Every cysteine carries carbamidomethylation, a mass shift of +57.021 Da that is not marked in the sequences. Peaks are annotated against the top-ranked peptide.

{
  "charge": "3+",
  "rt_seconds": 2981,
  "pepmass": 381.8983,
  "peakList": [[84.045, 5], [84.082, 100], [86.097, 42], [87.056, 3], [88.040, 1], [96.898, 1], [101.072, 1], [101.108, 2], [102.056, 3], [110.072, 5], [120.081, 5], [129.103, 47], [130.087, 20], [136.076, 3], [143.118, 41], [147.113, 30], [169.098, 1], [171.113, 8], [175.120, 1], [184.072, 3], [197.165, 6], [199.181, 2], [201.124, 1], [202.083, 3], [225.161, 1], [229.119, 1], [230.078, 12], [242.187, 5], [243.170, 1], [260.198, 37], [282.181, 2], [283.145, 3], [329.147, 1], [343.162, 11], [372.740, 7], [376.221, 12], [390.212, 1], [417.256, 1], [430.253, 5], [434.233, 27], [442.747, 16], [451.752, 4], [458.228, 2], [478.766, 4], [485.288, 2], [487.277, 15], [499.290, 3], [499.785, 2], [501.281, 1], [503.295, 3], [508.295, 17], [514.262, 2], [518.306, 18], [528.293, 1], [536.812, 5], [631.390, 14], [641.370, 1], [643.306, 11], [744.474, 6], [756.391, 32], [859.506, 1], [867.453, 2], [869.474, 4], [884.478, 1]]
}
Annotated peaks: 84.045 is immonium E-H2O; 84.082 is immonium K-NH3; 86.097 is immonium L/I; 88.040 is immonium D; 101.108 is a1; 102.056 is immonium E; 129.103 is y1-H2O; 130.087 is y1-NH3; 147.113 is y1; 225.161 is b2-NH3; 242.187 is b2; 243.170 is y2-NH3; 260.198 is y2; 376.221 is parent-NH3^3; 434.233 is b7-NH3^2; 442.747 is b7^2; 451.752 is y7^2; 499.290 is b8^2; 499.785 is y8-NH3^2; 508.295 is y8^2; 514.262 is RLED internal; 867.453 is b7-NH3; 884.478 is b7
Sequence: KLERLEDLK (confidence 85%)
Mods: none | Monoisotopic mass: 1142.6659 Da | Mass error: +6.2 ppm | Share of listed intensity explained: 60% | Cleavages seen: 4 of 8 | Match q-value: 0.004 | Precursor neutral mass: 1142.673 Da

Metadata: Species: Mus musculus. Experimental condition: material: primary hepatocytes; genotype: liver-specific Cluh knockout. Digestion was done with trypsin. MS instrument: Q Exactive | fragmentation: HCD.